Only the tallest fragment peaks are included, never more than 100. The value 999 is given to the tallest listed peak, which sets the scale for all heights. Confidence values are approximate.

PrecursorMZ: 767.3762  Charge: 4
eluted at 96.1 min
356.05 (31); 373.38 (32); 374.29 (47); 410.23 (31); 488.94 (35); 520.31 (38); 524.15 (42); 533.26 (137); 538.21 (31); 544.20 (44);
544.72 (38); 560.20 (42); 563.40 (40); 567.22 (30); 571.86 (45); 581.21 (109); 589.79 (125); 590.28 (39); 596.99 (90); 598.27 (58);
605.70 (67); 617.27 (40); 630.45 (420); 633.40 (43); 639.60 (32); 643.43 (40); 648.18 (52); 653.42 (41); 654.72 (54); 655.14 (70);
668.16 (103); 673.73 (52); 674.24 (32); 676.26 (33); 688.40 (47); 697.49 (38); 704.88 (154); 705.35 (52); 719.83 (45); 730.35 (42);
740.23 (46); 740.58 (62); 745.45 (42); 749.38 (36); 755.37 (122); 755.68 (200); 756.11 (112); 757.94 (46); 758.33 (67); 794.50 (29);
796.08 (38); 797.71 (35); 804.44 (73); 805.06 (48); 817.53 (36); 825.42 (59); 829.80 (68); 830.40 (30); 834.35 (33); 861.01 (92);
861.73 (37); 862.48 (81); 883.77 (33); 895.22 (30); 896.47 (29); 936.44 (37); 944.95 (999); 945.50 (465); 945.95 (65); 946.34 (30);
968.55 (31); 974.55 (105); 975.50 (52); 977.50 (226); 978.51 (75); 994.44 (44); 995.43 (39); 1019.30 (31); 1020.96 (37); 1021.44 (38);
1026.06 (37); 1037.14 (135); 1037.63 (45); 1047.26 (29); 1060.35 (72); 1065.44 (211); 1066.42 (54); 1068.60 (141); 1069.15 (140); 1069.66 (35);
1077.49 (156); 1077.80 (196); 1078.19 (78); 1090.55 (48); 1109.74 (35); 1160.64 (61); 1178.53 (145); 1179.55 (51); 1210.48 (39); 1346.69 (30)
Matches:
#1 GTTTGYDQAVALPALQAGGDESLFAENNKK	99%
Formula: C132H208N36O48; Bond coverage: 7 of 29; Protein match: Uncharacterized protein (AB1Y20_017967, A0AB34JM48); Organism: Prymnesium parvum; Precursor neutral mass: 3065.476 Da; Order taken from the database: G1-Y6, D7-A9, P13-A14, L15-A17, G18-K30
Assignments: 533.26 [b11++], 581.21 [b6], 589.79 [b12++], 630.45 [y18+++], 668.16 [y19+++ or a7], 704.88 [y13++], 861.01 [y16++], 895.22 [b9], 944.95 [y18++ or b20++], 977.50 [b10-NH3], 978.51 [b10-NH3 isotope], 994.44 [b10], 1037.14 [y20++], 1065.44 [b11], 1066.42 [b11 isotope], 1077.80 [y21-H2O++], 1178.53 [b12], 1346.69 [b14]

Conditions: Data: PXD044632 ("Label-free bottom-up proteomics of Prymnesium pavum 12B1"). Species sampled: Prymnesium parvum. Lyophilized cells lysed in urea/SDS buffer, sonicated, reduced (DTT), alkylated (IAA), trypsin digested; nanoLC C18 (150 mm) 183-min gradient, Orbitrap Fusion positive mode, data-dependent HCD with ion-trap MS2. Recorded for this sample: strain: 12B1; material: lyophilized cell pellet; extract: tryptic peptides (urea/SDS lysate). Proteins were proteolysed with trypsin. MS2 spectra: CID, acquired on Orbitrap Fusion. Fragment m/z values are accurate only to about 0.5.